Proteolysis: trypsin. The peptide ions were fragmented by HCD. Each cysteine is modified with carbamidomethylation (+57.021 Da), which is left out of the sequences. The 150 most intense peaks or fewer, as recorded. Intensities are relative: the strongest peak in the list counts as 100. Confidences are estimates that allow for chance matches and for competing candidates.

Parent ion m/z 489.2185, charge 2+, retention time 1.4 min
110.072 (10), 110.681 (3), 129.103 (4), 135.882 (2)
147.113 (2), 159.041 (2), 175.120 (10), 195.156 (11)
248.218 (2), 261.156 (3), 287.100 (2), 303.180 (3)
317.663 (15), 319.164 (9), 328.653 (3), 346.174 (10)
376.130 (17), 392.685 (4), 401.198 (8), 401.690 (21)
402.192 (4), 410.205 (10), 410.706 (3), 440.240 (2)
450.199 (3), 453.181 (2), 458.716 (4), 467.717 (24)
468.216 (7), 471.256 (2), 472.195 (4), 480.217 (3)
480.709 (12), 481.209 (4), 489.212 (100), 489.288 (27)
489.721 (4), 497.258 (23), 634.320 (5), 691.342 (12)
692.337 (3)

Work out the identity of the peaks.
175.120 is y1; 303.180 is y2; 440.240 is y3; 497.258 is y4; 634.320 is y5; 317.663 is y5^2; 691.342 is y6; 346.174 is y6^2; 410.205 is y7^2; 159.041 is b1; 287.100 is b2; 401.690 is y7-NH3^2; 480.217 is p-H2O^2; 480.709 is p-NH3^2; 110.072 is immonium H; 402.192 is y7-NH3^2 M+1; 410.706 is y7^2 M+1; 481.209 is p-NH3^2 M+1

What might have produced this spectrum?
[Carbamyl]-DQGHGHQR
P(correct): 99%

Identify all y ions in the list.
y1, y2, y3, y4, y5, y6 and y7.

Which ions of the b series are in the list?
b1 and b2.

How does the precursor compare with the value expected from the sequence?
A theoretical m/z of 489.2184 puts the error at +0.1 ppm.

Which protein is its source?
Kininogen-1 (KNG1, P01042), residues 450 to 457.